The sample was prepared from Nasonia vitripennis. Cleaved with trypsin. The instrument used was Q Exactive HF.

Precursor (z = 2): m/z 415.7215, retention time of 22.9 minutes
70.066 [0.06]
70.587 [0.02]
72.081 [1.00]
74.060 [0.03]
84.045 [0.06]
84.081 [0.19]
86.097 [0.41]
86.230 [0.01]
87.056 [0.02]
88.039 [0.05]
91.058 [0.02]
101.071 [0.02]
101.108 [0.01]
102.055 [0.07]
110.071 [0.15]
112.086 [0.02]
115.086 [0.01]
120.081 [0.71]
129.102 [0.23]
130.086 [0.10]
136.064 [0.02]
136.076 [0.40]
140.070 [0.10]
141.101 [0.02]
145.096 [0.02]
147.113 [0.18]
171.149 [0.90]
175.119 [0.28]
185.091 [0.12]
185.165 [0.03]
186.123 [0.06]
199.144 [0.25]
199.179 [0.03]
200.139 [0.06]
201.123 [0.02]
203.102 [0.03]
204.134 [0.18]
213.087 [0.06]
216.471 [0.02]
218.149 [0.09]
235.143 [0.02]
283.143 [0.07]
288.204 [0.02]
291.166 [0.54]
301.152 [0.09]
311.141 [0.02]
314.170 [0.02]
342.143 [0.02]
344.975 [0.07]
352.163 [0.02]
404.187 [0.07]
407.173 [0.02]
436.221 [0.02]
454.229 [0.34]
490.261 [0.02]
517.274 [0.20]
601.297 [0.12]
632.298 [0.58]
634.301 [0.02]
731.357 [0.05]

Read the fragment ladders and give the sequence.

With a charge of 2+, the precursor at m/z 415.7215 amounts to 829.428 Da as a neutral molecule.

With water plus a proton (19.018) as the starting point, the y ladder from the C-terminus reads:
y1 175.119: +156.101 = R
y3 404.187: +229.068 = a gap consistent with D + N
y4 517.274: +113.087 = L/I
y5 632.298: +115.024 = D
From the last y ion to the whole peptide (MH+): 198.14 = a gap consistent with V + V

b ladder from the N-terminus, baseline proton = 1.007:
b2 199.144: +198.137 = a gap consistent with V + V
b3 314.170: +115.026 = D

So far the sequence reads {198.137}DL{229.068}R, with masses in place of the unread parts. Any L could be I.

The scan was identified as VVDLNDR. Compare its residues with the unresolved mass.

VV weighs 198.137, for the gap of 198.137.
ND weighs 229.070, for the gap of 229.068.
The whole peptide comes to 829.429 Da, against 829.428 measured.

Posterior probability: 0.99
What each peak is: 175.119 [y1], 404.187 [y3], 517.274 [y4], 632.298 [y5], 199.144 [b2], 314.170 [b3], 171.149 [a2], 72.081 [immonium V], 86.097 [immonium L/I], 87.056 [immonium N], 88.039 [immonium D], 112.086 [immonium R-NH3]